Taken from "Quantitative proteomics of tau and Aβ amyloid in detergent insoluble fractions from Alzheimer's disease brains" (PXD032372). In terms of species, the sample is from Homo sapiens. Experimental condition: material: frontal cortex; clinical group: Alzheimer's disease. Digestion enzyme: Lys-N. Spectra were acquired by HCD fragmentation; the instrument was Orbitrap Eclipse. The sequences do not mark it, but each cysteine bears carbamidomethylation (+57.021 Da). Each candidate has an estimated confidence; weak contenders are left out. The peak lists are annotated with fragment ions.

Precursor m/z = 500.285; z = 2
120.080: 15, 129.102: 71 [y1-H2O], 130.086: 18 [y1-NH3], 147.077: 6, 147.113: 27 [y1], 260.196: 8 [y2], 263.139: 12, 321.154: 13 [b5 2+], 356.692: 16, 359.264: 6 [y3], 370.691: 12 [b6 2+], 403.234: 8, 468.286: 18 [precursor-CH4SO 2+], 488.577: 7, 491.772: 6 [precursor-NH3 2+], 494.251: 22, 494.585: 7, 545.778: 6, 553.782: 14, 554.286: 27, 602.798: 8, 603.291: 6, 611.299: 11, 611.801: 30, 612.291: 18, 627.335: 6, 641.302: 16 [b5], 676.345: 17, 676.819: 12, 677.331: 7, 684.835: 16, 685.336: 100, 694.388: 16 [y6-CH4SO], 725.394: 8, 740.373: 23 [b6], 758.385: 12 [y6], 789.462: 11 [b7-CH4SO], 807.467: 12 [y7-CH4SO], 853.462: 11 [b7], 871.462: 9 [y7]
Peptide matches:
#1 KIM[Oxidation]HDVIK (confidence 99%)
PTMs: oxidation on M3
Formula: C44H78N12O12S
Calculated monoisotopic mass: 998.5583 Da
Share of listed intensity explained: 43%
Bond coverage: 5 of 7
Taxon: Homo sapiens
Measured neutral mass: 998.555 Da